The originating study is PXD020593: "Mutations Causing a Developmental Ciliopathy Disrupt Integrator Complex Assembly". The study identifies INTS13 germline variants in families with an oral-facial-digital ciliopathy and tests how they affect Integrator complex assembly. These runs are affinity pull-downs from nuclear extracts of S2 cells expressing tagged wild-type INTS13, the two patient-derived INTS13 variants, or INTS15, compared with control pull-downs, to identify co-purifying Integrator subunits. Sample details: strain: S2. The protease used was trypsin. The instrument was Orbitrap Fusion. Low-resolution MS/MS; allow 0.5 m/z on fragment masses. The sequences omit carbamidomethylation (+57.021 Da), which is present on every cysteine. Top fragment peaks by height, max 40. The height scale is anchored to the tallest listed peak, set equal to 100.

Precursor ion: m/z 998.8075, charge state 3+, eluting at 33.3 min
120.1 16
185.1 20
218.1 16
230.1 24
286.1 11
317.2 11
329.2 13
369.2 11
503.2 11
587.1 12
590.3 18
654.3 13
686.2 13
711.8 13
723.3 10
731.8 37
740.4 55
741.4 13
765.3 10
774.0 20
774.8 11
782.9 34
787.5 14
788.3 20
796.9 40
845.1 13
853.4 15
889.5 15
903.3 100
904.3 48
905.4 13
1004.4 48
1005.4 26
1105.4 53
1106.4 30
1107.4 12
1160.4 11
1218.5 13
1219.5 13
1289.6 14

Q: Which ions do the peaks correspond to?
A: {"y8": 903.3, "b13++": 740.4, "y10": 1105.4, "y8 isotope": 904.3, "y9": 1004.4, "b14++ or y22+++": 796.9, "b13-H2O++ or b13-NH3++": 731.8, "y10 isotope": 1106.4, "y9 isotope": 1005.4, "b2": 230.1, "y5": 590.3, "F immonium": 120.1, "y2": 218.1, "b15++": 853.4, "y12": 1289.6, "b11++": 654.3, "b3": 329.2, "y11": 1218.5, "b12++": 711.8, "y3": 317.2, "y4": 503.2, "b10": 1160.4}

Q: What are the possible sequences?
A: DNVYDHTSNNFDGIIALTTPTDSWVAK
Estimated probability: 0.99

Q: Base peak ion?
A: m/z 903.3: y8, the last 8 residues (PTDSWVAK), charge 1+.

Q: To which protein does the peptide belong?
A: Transcription elongation factor SPT4 (spt4, Q9TVQ5, Drosophila melanogaster), residues 47 to 73.

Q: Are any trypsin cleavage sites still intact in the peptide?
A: Count: 0.

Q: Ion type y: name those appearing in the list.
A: y2, y3, y4, y5, y8, y9, y10, y11 and y12.